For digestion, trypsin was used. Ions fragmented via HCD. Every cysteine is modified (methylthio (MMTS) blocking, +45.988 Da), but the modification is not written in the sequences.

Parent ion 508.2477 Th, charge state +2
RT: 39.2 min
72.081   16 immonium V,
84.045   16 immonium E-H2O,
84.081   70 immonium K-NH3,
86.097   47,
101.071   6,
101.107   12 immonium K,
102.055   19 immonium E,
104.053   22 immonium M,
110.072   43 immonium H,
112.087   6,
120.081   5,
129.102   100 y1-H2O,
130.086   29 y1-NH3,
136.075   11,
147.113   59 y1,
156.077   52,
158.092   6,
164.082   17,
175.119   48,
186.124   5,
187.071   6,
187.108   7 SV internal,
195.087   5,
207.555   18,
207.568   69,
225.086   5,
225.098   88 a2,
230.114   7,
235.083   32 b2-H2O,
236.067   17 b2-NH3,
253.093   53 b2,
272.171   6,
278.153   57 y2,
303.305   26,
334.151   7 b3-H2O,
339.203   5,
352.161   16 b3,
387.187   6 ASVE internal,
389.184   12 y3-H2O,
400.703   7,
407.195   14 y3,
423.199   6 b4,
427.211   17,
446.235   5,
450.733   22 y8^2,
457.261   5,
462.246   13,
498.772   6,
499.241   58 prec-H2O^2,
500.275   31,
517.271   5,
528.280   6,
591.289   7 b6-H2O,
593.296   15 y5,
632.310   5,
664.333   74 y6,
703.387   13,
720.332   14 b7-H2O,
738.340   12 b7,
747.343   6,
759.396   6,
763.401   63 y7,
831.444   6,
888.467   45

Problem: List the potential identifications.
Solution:
  N[Deamidated]HVASVEMK: 0.99

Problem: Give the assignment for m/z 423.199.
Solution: Identity of m/z 423.199: b4 - the first 4 residues (NHVA), charge 1+.

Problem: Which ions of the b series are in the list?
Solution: b2, b3, b4 and b7.

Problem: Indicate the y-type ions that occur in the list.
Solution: y1, y2, y3, y5, y6, y7 and y8.

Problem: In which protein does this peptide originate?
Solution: Targeting protein for Xklp2 (Tpx2, A2APB8), residues 136 to 144.